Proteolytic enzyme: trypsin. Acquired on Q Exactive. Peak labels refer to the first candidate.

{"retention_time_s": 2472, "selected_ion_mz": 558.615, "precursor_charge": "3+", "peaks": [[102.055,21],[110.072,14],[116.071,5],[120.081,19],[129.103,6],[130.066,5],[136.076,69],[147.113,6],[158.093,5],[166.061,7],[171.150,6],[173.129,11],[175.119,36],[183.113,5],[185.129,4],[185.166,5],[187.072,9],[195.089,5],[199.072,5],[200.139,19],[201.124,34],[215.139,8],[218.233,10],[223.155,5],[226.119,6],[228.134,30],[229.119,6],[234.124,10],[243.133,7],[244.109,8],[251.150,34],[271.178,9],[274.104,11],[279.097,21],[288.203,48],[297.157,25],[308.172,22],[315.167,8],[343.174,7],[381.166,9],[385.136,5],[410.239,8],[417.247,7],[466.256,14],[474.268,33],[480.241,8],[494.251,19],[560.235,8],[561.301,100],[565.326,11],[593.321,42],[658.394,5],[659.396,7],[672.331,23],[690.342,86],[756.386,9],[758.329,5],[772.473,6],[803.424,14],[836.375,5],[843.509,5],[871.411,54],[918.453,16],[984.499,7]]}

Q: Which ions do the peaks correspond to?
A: [(175.119, "y1 +R"), (288.203, "y2 +I"), (417.247, "y3 +E"), (474.268, "y4 +G"), (561.301, "y5 +S"), (690.342, "y6 +E"), (803.424, "y7 +I"), (918.453, "y8 +D"), (251.150, "b2 +LH"), (308.172, "b3 +G"), (494.251, "b4 +W"), (593.321, "b5 +V"), (756.386, "b6 +Y"), (871.411, "b7 +D"), (984.499, "b8 +I"), (158.093, "y1-17"), (271.178, "y2-17"), (672.331, "y6-18"), (223.155, "a2"), (466.256, "a4"), (565.326, "a5"), (187.072, "internal-GE"), (195.089, "internal-HG"), (201.124, "internal-DI-28"), (215.139, "internal-IE-28"), (229.119, "internal-DI"), (243.133, "internal-IE"), (244.109, "internal-GW"), (274.104, "internal-ESG"), (279.097, "internal-YD"), (381.166, "internal-HGW"), (102.055, "imm. E"), (110.072, "imm. H"), (136.076, "imm. Y")]

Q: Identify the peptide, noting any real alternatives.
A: LHGWVYDIESGEIR (near certain, 99%)

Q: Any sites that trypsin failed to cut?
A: It has none.

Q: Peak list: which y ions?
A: y1, y2, y3, y4, y5, y6, y7 and y8.